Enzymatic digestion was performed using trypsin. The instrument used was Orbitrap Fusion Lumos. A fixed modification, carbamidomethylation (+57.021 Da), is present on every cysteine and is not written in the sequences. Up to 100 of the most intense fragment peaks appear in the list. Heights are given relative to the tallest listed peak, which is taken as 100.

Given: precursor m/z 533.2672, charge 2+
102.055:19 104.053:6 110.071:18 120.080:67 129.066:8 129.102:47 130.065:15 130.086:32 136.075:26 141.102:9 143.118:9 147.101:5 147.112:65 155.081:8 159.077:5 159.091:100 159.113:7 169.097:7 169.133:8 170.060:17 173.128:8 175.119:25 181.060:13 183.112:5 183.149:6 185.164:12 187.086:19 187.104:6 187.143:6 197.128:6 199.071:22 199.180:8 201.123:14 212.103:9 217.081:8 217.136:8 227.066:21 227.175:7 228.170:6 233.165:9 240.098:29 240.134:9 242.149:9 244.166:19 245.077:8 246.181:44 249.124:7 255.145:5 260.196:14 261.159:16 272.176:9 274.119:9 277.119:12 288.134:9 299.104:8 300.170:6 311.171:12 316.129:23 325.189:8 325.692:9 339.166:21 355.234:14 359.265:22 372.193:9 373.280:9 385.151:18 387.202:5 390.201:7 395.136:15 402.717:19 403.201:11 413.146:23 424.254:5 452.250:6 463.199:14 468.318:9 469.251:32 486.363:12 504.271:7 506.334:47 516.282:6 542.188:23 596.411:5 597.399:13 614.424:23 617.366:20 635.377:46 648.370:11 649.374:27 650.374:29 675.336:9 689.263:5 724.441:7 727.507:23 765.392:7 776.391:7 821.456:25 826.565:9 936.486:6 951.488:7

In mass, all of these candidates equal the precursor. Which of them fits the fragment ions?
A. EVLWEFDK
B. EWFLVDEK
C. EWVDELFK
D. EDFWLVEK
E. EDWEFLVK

E

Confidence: near certain, 99%
Fragment annotation: 102.055 [a1], 120.080 [immonium F], 129.102 [y1-H2O], 130.086 [y1-NH3], 147.112 [y1], 159.091 [immonium W], 217.081 [a2], 227.066 [b2-H2O], 228.170 [y2-H2O], 245.077 [b2], 246.181 [y2], 359.265 [y3], 372.193 [int. EFL-H2O], 390.201 [int. EFL], 402.717 [y6-NH3(2+)], 413.146 [b3-H2O], 463.199 [int. WEF], 506.334 [y4], 542.188 [b4-H2O], 617.366 [y5-H2O], 635.377 [y5], 689.263 [b5-H2O], 821.456 [y6], 936.486 [y7]